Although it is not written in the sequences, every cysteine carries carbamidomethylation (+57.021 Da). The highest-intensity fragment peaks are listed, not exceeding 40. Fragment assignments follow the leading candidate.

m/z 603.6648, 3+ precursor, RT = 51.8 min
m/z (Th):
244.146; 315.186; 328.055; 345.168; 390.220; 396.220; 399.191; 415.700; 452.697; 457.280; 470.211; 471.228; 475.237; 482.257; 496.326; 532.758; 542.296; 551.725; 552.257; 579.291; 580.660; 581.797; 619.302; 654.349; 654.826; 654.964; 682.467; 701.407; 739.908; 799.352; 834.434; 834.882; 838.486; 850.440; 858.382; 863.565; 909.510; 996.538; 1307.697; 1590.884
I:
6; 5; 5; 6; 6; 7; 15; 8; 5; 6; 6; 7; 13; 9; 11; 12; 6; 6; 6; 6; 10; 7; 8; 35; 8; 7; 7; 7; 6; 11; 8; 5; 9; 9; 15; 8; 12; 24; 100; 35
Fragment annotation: y4 at 496.326, y7 +LND at 838.486, y8 +A at 909.510, y9 +S at 996.538, y12 +PDV at 1307.697, y12^2+ at 654.349, y15 +LGL at 1590.884
Peptide call: AFLGLPDVSALNDHLVK (prob. 90%)
Modified residues: none | Chemical formula: C83H133N21O24 | Monoisotopic mass: 1807.9832 Da | Share of listed intensity explained: 47% | Bonds covered: 6 of 16 | Taxon: Caulobacter vibrioides | Precursor neutral mass: 1807.973 Da

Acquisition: Species sampled: Caulobacter vibrioides NA1000. Proteins were cut into peptides with trypsin. Note that the instrument was timsTOF Pro.